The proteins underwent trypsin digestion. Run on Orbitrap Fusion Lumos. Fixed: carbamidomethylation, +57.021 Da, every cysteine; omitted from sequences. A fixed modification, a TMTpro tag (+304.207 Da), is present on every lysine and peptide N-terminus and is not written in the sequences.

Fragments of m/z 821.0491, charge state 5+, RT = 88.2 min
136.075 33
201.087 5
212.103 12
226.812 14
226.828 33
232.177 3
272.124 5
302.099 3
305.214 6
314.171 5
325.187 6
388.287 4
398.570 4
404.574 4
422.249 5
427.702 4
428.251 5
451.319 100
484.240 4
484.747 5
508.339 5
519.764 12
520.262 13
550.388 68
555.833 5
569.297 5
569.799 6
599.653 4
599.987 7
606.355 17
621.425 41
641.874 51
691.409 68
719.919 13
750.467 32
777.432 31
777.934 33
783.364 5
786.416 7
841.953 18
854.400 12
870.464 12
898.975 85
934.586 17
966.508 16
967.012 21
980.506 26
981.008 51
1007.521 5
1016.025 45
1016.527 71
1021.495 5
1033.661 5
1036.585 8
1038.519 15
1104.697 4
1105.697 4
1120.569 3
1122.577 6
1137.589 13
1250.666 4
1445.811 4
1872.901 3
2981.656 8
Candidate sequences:
1. AKGMNTAVGDEGGYAPNLGSNAEALAVIAEAVK 0.99
Mods: only the fixed ones | Monoisotopic mass: 4100.2034 Da | Explained intensity: 77% | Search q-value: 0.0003 | Residues the ladder does not order: A1-N5, P16-L25, I28-A29
Assignments: {"y1": 451.319, "y2": 550.388, "y3": 621.425, "y4": 750.467, "y6": 934.586, "y7": 1033.661, "y8": 1104.697, "b5^2": 555.833, "b6^2": 606.355, "b7^2": 641.874, "b8^2": 691.409, "b9^2": 719.919, "b10^2": 777.432, "b11^2": 841.953, "b12^2": 870.464, "b13^2": 898.975, "b14^2": 980.506, "b15^2": 1016.025, "b15-NH3^2": 1007.521, "internal-AE": 201.087, "internal-PN": 212.103, "internal-VGD": 272.124, "internal-GDE": 302.099, "internal-EAL": 314.171, "internal-PNL": 325.187, "imm. Y": 136.075, "intact tag": 305.214, "b10^2 isotope": 777.934, "b14^2 isotope": 981.008, "b15^2 isotope": 1016.527, "y8 isotope": 1105.697}